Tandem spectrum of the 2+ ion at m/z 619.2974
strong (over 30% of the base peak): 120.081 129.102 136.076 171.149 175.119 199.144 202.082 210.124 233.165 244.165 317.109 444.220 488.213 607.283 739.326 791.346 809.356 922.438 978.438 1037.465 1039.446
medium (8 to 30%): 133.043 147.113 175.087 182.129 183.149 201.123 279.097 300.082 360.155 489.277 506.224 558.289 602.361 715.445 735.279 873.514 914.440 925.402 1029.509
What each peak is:
171.149 → a2+
1039.446 → y8+
136.076 → imm. Y
739.326 → y6+
199.144 → b2+
129.102 → y1-H2O+
925.402 → y7+
147.113 → y1+
201.123 → y2-NH3+
Proposed sequence: VVNWDEYNAK
Certainty: fairly high
Error: +2.2 ppm
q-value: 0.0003
Order taken from the database: D5-A9

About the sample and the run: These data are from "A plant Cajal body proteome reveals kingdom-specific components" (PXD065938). The analysed material came from Nicotiana benthamiana. Conditions of this sample: material: leaf nuclear fractions and isolated Cajal bodies; extract: fluorescence-activated sorted nuclei and particles, crosslink reversed; method: label-free, Orbitrap Exploris 480, top20 HCD; pooled peak list. Peptides were produced with trypsin as the protease. Fragment peaks have been charge-reduced to 1+ wherever their charge could be determined.